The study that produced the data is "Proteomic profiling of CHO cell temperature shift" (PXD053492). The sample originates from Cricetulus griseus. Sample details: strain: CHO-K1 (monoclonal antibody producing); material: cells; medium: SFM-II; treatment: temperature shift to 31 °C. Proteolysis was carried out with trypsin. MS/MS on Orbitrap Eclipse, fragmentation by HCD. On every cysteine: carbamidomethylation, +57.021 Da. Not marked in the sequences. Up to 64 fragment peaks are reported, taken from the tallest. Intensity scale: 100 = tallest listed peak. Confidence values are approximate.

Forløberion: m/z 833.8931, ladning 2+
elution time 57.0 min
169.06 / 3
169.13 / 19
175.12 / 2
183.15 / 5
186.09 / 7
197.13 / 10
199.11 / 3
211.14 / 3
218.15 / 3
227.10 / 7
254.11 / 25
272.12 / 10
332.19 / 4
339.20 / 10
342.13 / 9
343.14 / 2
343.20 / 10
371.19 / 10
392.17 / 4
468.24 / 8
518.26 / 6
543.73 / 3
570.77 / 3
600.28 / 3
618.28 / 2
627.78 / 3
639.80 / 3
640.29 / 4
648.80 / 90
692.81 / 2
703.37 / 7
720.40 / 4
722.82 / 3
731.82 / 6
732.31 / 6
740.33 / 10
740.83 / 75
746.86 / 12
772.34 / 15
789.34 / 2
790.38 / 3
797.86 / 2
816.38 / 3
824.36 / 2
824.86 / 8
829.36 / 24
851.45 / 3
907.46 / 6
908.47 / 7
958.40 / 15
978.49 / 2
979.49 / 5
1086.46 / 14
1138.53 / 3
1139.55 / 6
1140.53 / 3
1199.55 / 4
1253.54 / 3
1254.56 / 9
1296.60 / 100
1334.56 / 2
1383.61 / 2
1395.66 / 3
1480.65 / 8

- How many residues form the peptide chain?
  Residues: 16.

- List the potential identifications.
  SSPVPLQEGPGPEGCR
Certainty: very strong

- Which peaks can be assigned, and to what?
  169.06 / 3 ?
169.13 / 19 int(PV-CO)
175.12 / 2 y1
183.15 / 5 int(PL-CO)
186.09 / 7 ?
197.13 / 10 int(PV)
199.11 / 3 int(PE-CO)
211.14 / 3 int(PL)
218.15 / 3 ?
227.10 / 7 int(PE)
254.11 / 25 b3-H2O
272.12 / 10 b3
332.19 / 4 ?
339.20 / 10 int(PLQ)
342.13 / 9 ?
343.14 / 2 ?
343.20 / 10 a4
371.19 / 10 b4
392.17 / 4 y3
468.24 / 8 b5
518.26 / 6 ?
543.73 / 3 y10^2
570.77 / 3 ?
600.28 / 3 y11^2
618.28 / 2 ?
627.78 / 3 ?
639.80 / 3 y12-H2O^2
640.29 / 4 y12-NH3^2
648.80 / 90 y12^2
692.81 / 2 ?
703.37 / 7 ?
720.40 / 4 ?
722.82 / 3 ?
731.82 / 6 ?
732.31 / 6 ?
740.33 / 10 ?
740.83 / 75 ?
746.86 / 12 y14^2
772.34 / 15 y7
789.34 / 2 ?
790.38 / 3 y15^2
797.86 / 2 ?
816.38 / 3 ?
824.36 / 2 ?
824.86 / 8 ?
829.36 / 24 y8
851.45 / 3 ?
907.46 / 6 ?
908.47 / 7 ?
958.40 / 15 y9
978.49 / 2 ?
979.49 / 5 ?
1086.46 / 14 y10
1138.53 / 3 ?
1139.55 / 6 ?
1140.53 / 3 ?
1199.55 / 4 y11
1253.54 / 3 ?
1254.56 / 9 ?
1296.60 / 100 y12
1334.56 / 2 ?
1383.61 / 2 ?
1395.66 / 3 y13
1480.65 / 8 ?